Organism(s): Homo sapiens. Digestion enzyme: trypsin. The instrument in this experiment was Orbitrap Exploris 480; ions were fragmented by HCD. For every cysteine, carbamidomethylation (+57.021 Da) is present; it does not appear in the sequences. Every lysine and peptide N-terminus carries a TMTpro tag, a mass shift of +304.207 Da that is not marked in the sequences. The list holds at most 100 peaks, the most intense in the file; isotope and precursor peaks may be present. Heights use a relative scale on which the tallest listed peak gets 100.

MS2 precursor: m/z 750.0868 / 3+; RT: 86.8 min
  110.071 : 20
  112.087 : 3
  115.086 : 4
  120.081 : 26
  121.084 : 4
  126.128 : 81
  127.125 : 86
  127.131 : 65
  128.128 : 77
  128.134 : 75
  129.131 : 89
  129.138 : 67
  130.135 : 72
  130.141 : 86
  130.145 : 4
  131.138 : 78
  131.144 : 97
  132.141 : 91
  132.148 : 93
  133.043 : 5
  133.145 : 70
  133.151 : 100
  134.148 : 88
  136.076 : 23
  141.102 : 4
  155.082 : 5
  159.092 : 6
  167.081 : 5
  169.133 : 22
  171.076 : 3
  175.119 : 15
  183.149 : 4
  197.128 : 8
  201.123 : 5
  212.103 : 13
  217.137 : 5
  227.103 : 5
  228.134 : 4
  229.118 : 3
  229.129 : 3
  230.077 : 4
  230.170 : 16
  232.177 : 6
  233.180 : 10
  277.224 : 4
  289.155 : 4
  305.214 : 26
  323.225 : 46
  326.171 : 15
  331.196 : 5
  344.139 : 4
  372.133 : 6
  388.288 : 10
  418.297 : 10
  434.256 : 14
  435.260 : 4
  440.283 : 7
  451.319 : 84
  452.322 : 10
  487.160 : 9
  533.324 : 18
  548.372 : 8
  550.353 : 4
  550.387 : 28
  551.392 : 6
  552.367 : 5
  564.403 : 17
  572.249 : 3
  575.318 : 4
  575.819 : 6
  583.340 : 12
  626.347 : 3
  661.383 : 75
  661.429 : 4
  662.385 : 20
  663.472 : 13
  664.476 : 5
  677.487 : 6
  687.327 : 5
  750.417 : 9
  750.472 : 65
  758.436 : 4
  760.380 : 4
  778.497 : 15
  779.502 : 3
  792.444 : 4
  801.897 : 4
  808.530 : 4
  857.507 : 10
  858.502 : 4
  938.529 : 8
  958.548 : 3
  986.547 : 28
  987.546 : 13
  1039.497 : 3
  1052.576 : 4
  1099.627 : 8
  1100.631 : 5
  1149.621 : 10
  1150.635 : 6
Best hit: EVQPVELPNCN[+0.9840]LVK - confident
Matched intensity: 78%
Bond coverage: 13 of 13
Source protein: Serum paraoxonase/arylesterase 1 (PON1, P27169)
Location: 33-46
Taxon: Homo sapiens
Labelled peaks: 126.128 [reporter ion], 127.125 [reporter ion], 127.131 [reporter ion], 128.128 [reporter ion], 128.134 [reporter ion], 129.131 [reporter ion], 129.138 [reporter ion], 130.135 [reporter ion], 130.141 [reporter ion], 130.145 [reporter ion], 131.138 [reporter ion], 131.144 [reporter ion], 132.141 [reporter ion], 132.148 [reporter ion], 133.043 [immonium C(cam)], 133.145 [reporter ion], 133.151 [reporter ion], 134.148 [reporter ion], 305.214 [tag ion], 326.171 [internal PVE], 372.133 [internal PNC], 434.256 [b(1)], 435.260 [b(1) M+1], 451.319 [y(1)], 452.322 [y(1) M+1], 487.160 [internal PNCN[+0.9840]], 533.324 [b(2)], 550.387 [y(2)], 551.392 [y(2) M+1], 575.318 [y(7) 2+], 661.383 [b(3)], 662.385 [b(3) M+1], 663.472 [y(3)], 664.476 [y(3) M+1], 758.436 [b(4)], 778.497 [y(4)], 779.502 [y(4) M+1], 857.507 [b(5)], 938.529 [y(5)], 958.548 [a(6)], 986.547 [b(6)], 987.546 [b(6) M+1], 1052.576 [y(6)], 1099.627 [b(7)], 1100.631 [b(7) M+1], 1149.621 [y(7)]